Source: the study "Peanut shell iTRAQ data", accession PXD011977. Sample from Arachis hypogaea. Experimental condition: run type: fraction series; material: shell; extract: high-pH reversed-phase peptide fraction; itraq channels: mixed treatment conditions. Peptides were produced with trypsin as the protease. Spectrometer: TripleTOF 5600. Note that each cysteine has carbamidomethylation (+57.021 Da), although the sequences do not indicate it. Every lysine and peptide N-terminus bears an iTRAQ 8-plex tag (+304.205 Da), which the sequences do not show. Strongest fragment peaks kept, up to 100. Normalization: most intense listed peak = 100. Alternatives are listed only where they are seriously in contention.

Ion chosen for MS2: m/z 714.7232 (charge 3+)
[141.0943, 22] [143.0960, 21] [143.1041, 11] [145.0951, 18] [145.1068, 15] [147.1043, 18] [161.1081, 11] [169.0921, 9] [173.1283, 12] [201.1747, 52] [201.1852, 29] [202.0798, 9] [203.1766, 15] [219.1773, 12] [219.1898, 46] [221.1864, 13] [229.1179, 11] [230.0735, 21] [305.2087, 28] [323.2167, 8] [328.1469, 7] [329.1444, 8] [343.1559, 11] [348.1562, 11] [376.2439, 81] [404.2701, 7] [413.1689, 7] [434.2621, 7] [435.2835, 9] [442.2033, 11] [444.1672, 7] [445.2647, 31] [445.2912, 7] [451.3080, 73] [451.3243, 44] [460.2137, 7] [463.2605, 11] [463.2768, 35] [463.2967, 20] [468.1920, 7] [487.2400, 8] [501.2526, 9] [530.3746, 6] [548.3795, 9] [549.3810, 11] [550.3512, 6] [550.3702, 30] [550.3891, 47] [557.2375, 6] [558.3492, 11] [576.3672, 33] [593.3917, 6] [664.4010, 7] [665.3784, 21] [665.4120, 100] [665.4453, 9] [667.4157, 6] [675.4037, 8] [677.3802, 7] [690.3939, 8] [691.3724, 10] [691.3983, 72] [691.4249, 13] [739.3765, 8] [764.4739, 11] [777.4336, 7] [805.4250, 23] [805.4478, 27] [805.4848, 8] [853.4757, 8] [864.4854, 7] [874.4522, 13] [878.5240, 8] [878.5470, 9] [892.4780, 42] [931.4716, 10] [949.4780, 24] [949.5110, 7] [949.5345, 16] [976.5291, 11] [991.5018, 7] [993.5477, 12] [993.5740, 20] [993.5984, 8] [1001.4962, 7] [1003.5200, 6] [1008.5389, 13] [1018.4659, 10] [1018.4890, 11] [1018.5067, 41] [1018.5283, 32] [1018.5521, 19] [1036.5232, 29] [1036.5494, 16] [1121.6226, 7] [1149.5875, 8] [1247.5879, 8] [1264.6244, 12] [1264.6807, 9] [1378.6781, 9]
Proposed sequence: ASIDNSGSIDNVDVK
Probability: 0.99
Lower-ranked matches: none found
Formula: C76[13C]14H152N24[15N]2O33; Share of listed intensity explained: 44%; Bonds covered: 14 of 14; Measured neutral mass: 2141.148 Da; Residues the ladder does not order: none
Annotated peaks: 451.3243 (y1), 550.3891 (y2), 665.4120 (y3), 764.4739 (y4), 878.5240 (y5), 993.5477 (y6), 376.2439 (b1), 463.2768 (b2), 576.3672 (b3), 691.3983 (b4), 805.4250 (b5), 892.4780 (b6), 949.4780 (b7), 1036.5232 (b8), 1149.5875 (b9), 1264.6244 (b10), 1378.6781 (b11), 976.5291 (y6-NH3), 445.2647 (b2-H2O), 558.3492 (b3-H2O), 874.4522 (b6-H2O), 931.4716 (b7-H2O), 1018.5067 (b8-H2O), 1247.5879 (b10-NH3), 435.2835 (a2), 548.3795 (a3), 777.4336 (a5), 202.0798 (int(NS)), 229.1179 (int(ID)), 329.1444 (int(DNV))